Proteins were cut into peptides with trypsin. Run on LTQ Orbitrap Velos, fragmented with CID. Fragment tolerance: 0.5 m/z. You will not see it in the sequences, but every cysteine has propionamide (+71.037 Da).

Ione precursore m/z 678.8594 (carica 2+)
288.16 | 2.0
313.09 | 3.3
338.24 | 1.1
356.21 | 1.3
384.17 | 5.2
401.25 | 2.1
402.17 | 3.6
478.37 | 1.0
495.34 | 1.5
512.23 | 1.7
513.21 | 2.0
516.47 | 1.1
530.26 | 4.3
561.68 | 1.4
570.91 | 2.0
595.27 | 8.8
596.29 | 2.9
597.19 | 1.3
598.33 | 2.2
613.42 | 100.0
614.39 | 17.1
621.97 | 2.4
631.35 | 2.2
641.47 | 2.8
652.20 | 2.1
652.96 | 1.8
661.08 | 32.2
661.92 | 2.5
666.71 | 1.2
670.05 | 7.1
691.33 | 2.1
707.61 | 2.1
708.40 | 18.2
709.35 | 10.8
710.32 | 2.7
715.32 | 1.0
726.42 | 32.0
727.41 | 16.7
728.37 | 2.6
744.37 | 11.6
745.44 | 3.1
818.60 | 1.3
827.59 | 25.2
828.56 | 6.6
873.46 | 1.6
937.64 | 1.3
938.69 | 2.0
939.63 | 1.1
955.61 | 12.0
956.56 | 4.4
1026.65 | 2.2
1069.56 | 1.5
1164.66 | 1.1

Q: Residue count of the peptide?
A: A total of 12 residues.

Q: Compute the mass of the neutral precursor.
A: First m/z − 1.00728, then × 2: 1355.704 Da.

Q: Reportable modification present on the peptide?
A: No modifications to list.

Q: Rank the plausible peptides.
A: ESNAQTIPDILR, probability 0.99

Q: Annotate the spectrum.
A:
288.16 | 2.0 [n/a]
313.09 | 3.3 [b3-H2O]
338.24 | 1.1 [n/a]
356.21 | 1.3 [n/a]
384.17 | 5.2 [b4-H2O]
401.25 | 2.1 [y3]
402.17 | 3.6 [b4]
478.37 | 1.0 [n/a]
495.34 | 1.5 [n/a]
512.23 | 1.7 [n/a]
513.21 | 2.0 [b5-NH3]
516.47 | 1.1 [n/a]
530.26 | 4.3 [b5]
561.68 | 1.4 [n/a]
570.91 | 2.0 [y10++]
595.27 | 8.8 [y5-H2O]
596.29 | 2.9 [n/a]
597.19 | 1.3 [n/a]
598.33 | 2.2 [n/a]
613.42 | 100.0 [y5]
614.39 | 17.1 [y5 iso1]
621.97 | 2.4 [n/a]
631.35 | 2.2 [b6]
641.47 | 2.8 [n/a]
652.20 | 2.1 [n/a]
652.96 | 1.8 [n/a]
661.08 | 32.2 [n/a]
661.92 | 2.5 [n/a]
666.71 | 1.2 [n/a]
670.05 | 7.1 [parent-H2O++]
691.33 | 2.1 [n/a]
707.61 | 2.1 [n/a]
708.40 | 18.2 [y6-H2O]
709.35 | 10.8 [y6-H2O iso1]
710.32 | 2.7 [n/a]
715.32 | 1.0 [n/a]
726.42 | 32.0 [y6]
727.41 | 16.7 [n/a]
728.37 | 2.6 [n/a]
744.37 | 11.6 [b7]
745.44 | 3.1 [b7 iso1]
818.60 | 1.3 [n/a]
827.59 | 25.2 [y7]
828.56 | 6.6 [y7 iso1]
873.46 | 1.6 [n/a]
937.64 | 1.3 [n/a]
938.69 | 2.0 [n/a]
939.63 | 1.1 [n/a]
955.61 | 12.0 [y8]
956.56 | 4.4 [n/a]
1026.65 | 2.2 [y9]
1069.56 | 1.5 [b10]
1164.66 | 1.1 [b11-H2O]

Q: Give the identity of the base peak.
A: The ion at m/z 613.42 is y5, corresponding to the last 5 residues (PDILR), charge 1+.

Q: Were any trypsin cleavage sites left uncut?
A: None.